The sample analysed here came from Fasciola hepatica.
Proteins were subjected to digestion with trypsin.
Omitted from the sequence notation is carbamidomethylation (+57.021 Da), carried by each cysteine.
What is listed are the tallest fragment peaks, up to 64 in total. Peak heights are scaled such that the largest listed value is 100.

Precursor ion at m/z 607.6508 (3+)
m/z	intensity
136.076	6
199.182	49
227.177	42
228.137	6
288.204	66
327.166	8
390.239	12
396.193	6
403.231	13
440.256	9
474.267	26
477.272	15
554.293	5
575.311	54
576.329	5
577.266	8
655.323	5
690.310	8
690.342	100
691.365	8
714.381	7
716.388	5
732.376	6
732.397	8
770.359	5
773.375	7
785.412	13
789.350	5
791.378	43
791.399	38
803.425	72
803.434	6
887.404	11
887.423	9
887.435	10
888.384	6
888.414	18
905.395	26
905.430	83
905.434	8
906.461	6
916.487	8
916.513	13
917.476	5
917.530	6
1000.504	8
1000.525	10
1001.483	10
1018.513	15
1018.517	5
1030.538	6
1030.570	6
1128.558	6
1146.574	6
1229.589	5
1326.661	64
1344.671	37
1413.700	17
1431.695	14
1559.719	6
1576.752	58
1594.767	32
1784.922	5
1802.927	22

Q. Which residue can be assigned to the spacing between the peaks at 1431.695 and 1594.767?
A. The distance between the peaks is 163.072, which fits the residue mass of tyrosine (Y), 163.063.

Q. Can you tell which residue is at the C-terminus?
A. R, arginine.

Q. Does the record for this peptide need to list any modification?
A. The answer is no.

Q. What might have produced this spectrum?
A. LIYSPTGALNTDTADIR
Confidence: high, 99%

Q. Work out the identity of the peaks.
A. 136.08 is Y immonium, 199.18 is a2, 227.18 is b2, 228.14 is LN internal, 288.20 is y2, 327.17 is PTGA internal, 390.24 is b3, 396.19 is y7^2+, 403.23 is y3, 474.27 is y4, 477.27 is b4, 554.29 is PTGALN internal, 575.31 is y5, 690.34 is y6, 714.38 is b7-H2O, 732.40 is b7, 773.38 is y7-H2O, 785.41 is b8-H2O, 791.40 is y7, 803.43 is b8, 887.42 is y8-H2O, 888.41 is y8-NH3, 905.43 is y8, 916.51 is b9, 1000.50 is y9-H2O, 1001.48 is y9-NH3, 1018.52 is y9, 1030.57 is b10, 1128.56 is y11-H2O, 1146.57 is y11, 1229.59 is b12-NH3, 1326.66 is y13-H2O, 1344.67 is y13, 1413.70 is y14-H2O, 1431.70 is y14, 1576.75 is y15-H2O, 1594.77 is y15

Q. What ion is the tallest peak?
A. Assignment for m/z 690.342: y6, i.e. the last 6 residues (DTADIR), charge 1+.